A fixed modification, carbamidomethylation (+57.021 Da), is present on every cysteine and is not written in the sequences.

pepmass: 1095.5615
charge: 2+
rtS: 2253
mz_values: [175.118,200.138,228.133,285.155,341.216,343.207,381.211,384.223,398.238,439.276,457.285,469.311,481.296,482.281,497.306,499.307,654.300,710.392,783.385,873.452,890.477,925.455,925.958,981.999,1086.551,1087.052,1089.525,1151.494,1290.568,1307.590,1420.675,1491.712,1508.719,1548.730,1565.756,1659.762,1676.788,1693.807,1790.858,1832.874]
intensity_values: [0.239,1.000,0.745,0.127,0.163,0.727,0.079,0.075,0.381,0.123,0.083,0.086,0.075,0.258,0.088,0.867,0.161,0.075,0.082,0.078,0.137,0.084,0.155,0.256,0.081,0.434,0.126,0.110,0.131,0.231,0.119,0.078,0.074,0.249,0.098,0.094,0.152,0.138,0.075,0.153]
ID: NIIGVQGALW[Dioxidation]SEYLDRPAR - 90%
Modifications: dioxidation on W10
Formula: C97H152N28O30
Precursor mass error: -6.6 ppm
Share of listed intensity explained: 91%
Cleavages seen: 9 of 18
Protein match: beta-N-acetylhexosaminidase (Fjoh_4808, A5FAG5)
Residues: 457-475
Protein's organism: Flavobacterium johnsoniae
Assigned peaks:
175.118  y1
200.138  a2
228.133  b2
285.155  int. GVQ
341.216  b3
343.207  y3
381.211  b4-NH3
398.238  b4
469.311  a5
481.296  y4-H2O
482.281  y4-NH3
497.306  b5
499.307  y4
654.300  y10-NH3++
710.392  y6-NH3
783.385  y13++
873.452  y7-NH3
890.477  y7
925.455  y16++
925.958  y16++ isotope
981.999  y17++
1086.551  prec-H2O++
1087.052  prec-NH3++
1089.525  y9-NH3
1307.590  y10-NH3
1420.675  y11-NH3
1491.712  y12-NH3
1548.730  y13-NH3
1565.756  y13
1676.788  y14-NH3
1693.807  y14
1832.874  y16-NH3

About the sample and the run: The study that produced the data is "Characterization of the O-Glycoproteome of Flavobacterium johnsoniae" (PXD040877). Sampled organism(s): Flavobacterium johnsoniae UW101. Conditions of this sample: strain: UW101; material: soluble fraction; extract: SDS-PAGE gel bands, trypsin digest. enzyme=trypsin. The mass spectrometer used for acquisition was Orbitrap Fusion Lumos.